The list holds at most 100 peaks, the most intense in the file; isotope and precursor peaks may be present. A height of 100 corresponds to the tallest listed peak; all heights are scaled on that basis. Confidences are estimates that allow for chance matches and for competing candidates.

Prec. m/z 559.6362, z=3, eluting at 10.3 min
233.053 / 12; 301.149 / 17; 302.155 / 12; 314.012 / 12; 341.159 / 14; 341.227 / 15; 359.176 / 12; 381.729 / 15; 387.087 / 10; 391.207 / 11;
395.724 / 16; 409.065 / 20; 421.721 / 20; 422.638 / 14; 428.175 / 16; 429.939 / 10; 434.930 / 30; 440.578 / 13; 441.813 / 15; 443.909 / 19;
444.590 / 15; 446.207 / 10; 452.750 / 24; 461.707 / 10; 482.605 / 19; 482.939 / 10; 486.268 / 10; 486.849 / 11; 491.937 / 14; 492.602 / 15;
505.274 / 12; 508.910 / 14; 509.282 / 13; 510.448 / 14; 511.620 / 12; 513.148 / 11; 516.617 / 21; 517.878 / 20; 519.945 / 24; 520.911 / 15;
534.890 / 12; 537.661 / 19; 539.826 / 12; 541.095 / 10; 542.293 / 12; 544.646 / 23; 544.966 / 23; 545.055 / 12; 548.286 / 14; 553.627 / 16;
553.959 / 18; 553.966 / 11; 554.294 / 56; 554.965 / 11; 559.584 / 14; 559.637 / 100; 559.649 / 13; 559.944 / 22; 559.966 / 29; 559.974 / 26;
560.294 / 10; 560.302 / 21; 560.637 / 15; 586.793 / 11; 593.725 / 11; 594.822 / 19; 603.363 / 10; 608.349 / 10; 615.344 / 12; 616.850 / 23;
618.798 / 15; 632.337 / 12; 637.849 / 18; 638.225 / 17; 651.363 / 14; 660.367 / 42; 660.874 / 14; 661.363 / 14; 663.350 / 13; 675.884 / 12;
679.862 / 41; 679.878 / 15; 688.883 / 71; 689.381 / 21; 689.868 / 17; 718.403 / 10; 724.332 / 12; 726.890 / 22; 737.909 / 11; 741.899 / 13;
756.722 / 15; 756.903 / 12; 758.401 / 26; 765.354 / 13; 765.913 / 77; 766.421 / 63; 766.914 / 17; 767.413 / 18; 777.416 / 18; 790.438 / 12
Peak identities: 301.149 is y3 +PGQ, 790.438 is b6, 395.724 is b6(2+), 452.750 is b7(2+) +N, 616.850 is b10(2+) +KSL, 660.367 is b11(2+) +S, 688.883 is b12(2+) +G, 765.913 is b14(2+) +PG, 428.175 is y5-NH3, 651.363 is b11-H2O(2+), 679.878 is b12-H2O(2+), 756.903 is b14-H2O(2+), 553.627 is parent-H2O(3+), 559.637 is parent(3+), 553.959 is parent-H2O(3+) iso1, 553.966 is parent-H2O(3+) iso1, 660.874 is b11(2+) iso1, 689.381 is b12(2+) iso1, 766.421 is b14(2+) iso1
Match: VKRQFMNKSLSGPGQ
Confidence in the match: very likely, 90%
Mods: none; Formula: C72H121N23O21S; Calculated monoisotopic mass: 1675.8828 Da; Precursor mass error: +2.4 ppm; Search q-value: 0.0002; Measured neutral mass: 1675.887 Da

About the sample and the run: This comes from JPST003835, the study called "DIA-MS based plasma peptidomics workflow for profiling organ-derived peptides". Source species: Mus musculus. The analysis was done without digesting the sample with a protease. The peptides were measured on timsTOF HT.